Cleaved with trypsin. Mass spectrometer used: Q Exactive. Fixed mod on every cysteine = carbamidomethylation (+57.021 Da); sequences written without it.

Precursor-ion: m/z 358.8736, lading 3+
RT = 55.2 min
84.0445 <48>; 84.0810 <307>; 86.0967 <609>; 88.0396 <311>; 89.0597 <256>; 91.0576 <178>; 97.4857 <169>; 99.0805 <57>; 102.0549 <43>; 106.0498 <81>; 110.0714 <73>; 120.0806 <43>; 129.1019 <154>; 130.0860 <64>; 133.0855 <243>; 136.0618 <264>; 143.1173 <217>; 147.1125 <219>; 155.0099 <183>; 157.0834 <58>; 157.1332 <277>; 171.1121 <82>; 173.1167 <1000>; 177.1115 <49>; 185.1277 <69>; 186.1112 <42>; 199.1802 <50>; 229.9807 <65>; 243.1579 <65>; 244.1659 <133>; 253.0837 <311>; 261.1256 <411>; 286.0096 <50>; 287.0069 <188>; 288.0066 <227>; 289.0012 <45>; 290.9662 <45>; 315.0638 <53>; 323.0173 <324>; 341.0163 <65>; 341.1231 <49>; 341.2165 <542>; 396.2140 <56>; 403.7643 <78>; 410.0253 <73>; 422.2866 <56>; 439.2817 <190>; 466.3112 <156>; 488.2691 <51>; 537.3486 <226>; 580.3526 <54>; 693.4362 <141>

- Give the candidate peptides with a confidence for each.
  VAIIRT(+79.97)PPK (confidence 0.99)

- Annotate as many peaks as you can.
  84.0810: imm K-NH3 | 86.0967: imm L/I | 129.1019: y1-H2O | 130.0860: y1-NH3 | 143.1173: a2 | 147.1125: y1 | 171.1121: b2 | 244.1659: y2 | 341.2165: y3 | 396.2140: y6++ | 403.7643: y7-H3PO4++ | 439.2817: y8-H3PO4++ | 488.2691: y8++ | 580.3526: y5-H3PO4 | 693.4362: y6-H3PO4

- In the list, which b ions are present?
  b2.